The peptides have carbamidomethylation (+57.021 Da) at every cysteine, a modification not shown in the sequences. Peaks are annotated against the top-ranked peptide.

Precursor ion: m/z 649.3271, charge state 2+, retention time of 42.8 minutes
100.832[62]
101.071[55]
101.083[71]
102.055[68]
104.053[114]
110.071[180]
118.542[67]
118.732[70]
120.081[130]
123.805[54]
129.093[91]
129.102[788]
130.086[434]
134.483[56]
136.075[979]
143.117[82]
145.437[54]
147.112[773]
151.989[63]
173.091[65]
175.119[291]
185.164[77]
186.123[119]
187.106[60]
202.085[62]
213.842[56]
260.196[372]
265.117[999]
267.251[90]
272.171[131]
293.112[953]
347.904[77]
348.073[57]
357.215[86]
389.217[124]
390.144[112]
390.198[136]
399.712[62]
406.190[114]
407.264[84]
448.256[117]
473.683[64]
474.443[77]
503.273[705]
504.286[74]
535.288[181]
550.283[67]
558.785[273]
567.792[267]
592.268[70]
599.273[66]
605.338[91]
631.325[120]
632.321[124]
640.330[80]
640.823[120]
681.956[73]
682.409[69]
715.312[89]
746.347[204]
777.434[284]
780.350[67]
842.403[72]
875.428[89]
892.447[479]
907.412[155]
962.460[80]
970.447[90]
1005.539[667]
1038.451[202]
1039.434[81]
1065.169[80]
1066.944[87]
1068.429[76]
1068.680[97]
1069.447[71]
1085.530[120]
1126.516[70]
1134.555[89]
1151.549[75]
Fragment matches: a2 265.117, Imm-Y 136.075, b2 293.112, y1-H2O 129.102, y1 147.112, y9++ 503.273, y9 1005.539, y8 892.447, y1-NH3 130.086, y2 260.196, y7 777.434, y10-H2O++ 558.785, y10++ 567.792, b9 1038.451, y5 535.288, b8 907.412, y7++ 389.217, y6-H2O 631.325, y4 448.256, Imm-M 104.053, int NSGM 390.144, y8-NH3 875.428, b10 1151.549, Imm-E 102.055
Peptide call: YELDKNSGMIK (prob. 99%)
Modifications: none; Mass error: +1.0 ppm; Backbone bonds with an ion: 9 of 10; Neutral mass: 1296.640 Da

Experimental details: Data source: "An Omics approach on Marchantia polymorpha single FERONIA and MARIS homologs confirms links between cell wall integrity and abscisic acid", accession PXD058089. Species: Marchantia polymorpha. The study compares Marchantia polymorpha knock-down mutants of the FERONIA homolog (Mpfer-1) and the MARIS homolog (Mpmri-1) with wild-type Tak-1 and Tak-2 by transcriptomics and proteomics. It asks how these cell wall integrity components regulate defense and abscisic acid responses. The sample: run type: fraction series; material: thallus with rhizoids; pooled conditions: Tak-1, Tak-2, Mpfer-1, Mpmri-1; extract: strong cation exchange fractionation; fraction: SCX fraction 7. Protease used: trypsin. Note that the data were acquired on Q Exactive Plus with HCD fragmentation.